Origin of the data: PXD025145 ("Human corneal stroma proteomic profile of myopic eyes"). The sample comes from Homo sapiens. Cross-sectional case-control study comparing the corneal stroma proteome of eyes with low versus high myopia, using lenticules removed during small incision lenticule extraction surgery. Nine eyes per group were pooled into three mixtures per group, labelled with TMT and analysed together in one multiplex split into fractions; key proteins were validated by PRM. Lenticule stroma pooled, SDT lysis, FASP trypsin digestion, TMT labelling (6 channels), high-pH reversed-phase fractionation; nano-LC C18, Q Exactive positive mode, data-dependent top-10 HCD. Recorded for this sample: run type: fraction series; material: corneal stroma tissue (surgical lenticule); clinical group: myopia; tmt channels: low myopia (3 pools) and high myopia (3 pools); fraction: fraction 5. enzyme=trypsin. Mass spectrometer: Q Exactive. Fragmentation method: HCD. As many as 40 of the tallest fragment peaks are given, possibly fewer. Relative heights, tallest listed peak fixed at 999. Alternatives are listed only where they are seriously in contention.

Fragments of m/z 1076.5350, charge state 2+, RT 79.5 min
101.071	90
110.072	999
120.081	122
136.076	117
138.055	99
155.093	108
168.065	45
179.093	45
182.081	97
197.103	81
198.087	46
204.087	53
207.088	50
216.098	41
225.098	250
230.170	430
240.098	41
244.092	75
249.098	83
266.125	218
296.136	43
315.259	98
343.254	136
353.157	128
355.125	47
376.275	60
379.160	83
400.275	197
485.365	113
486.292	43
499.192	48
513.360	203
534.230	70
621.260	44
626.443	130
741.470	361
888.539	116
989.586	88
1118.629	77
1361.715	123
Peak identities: 182.081 = y1 +Y, 534.230 = y4 +HQS, 621.260 = y5 +S, 343.254 = b1 +(tmt)-L, 400.275 = b2 +G, 513.360 = b3 +I, 626.443 = b4 +L, 741.470 = b5 +D, 888.539 = b6 +F, 989.586 = b7 +T, 1118.629 = b8 +E, 1361.715 = b10 +QD, 379.160 = y3-H2O, 315.259 = a1, 485.365 = a3, 197.103 = SH-CO internal, 198.087 = QS-H2O internal, 207.088 = SH-H2O internal, 216.098 = QS internal, 225.098 = SH internal, 244.092 = QD internal, 266.125 = HQ internal, 296.136 = ASH internal, 353.157 = SHQ internal, 101.071 = immonium Q, 110.072 = immonium H, 120.081 = immonium F, 136.076 = immonium Y, 230.170 = tag ion
Top hit: (tmt)-LGILDFTEQDVASHQSY
Estimated probability: 90%
Mods: a TMT 6/10/11-plex tag on the N-terminus; Elemental formula: C93[13C]4H147N22[15N]O32; Theoretical neutral mass: 2151.0687 Da; Precursor mass error: -6.2 ppm; Backbone bonds with an ion: 12 of 16; Protein's organism: Homo sapiens; Precursor neutral mass: 2151.055 Da; Order taken from the database: Q9-D10, V11-A12, H14-S16